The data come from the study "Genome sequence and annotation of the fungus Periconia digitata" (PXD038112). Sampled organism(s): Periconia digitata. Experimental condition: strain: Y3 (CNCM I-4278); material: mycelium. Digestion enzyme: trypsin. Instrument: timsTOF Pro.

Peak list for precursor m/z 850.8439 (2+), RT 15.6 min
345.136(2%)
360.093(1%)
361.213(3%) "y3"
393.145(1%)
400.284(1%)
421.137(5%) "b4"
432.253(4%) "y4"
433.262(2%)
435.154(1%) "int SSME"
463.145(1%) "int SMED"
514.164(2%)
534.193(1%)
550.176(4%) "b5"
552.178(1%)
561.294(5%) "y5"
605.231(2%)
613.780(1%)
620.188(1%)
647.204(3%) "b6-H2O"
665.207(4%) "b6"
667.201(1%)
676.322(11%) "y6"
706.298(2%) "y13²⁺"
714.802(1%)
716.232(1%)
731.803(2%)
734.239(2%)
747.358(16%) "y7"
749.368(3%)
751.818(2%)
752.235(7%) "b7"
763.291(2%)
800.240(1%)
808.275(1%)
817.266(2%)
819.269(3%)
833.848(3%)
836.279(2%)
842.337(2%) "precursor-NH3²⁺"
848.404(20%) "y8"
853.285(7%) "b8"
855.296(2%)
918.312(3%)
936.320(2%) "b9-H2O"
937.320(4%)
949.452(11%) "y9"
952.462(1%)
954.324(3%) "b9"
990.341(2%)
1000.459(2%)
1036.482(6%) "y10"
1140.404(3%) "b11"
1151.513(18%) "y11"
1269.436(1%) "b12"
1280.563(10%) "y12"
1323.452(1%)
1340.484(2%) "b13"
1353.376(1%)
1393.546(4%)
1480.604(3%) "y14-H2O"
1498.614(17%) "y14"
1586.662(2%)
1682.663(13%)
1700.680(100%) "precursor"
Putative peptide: DSSMEDSTTADEASVR
Assignment confidence: high
Could also be: nothing close
Mods: none
Theoretical neutral mass: 1699.6843 Da
Mass error: -6.5 ppm
Bonds covered: 12 of 15
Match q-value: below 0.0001
Observed mass: 1699.673 Da
Order taken from the database: D1-S2, S14-R16